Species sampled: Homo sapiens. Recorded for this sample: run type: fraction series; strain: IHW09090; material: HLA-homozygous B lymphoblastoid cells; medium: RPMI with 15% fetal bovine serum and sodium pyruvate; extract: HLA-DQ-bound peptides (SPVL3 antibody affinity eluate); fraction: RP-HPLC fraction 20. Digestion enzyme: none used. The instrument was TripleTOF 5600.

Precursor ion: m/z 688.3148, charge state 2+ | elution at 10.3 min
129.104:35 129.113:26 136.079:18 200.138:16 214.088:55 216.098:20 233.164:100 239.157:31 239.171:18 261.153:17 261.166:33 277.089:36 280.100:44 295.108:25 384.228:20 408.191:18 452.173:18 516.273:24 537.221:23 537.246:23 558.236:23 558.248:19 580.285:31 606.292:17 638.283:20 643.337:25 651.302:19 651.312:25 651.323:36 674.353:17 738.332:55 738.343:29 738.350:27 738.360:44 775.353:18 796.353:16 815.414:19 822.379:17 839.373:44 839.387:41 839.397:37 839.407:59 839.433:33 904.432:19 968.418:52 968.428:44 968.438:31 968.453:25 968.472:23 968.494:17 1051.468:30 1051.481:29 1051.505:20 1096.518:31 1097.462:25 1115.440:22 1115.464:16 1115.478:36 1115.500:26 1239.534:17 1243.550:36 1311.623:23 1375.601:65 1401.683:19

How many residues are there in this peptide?
Residue count: 12.

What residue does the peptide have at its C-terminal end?
N = asparagine.

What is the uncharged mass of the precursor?
Multiplying (m/z − 1.00728) by 2 gives a neutral mass of 1374.615 Da.

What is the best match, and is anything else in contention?
LFM[+15.9949]ETSAKTSMN, 99%

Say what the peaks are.
233.164 a2
408.191 b3
452.173 y4
537.246 b4
558.236 y10^2+
580.285 y5
638.283 b5
651.312 y6
738.343 y7
796.353 b7
822.379 y8-NH3
839.397 y8
968.438 y9
1051.468 y10-CH4SO
1097.462 y10-H2O
1115.464 y10
1243.550 b11

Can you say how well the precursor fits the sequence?
m/z (calc) = 688.3152; error = -0.6 ppm.

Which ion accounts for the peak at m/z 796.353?
The identity of the m/z 796.353 peak is b7: the first 7 residues (LFMETSA), charge 1+.

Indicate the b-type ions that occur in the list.
b3, b4, b5, b7 and b11.

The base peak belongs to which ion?
That peak, m/z 233.164, is a2: the first 2 residues (LF), charge 1+, minus CO.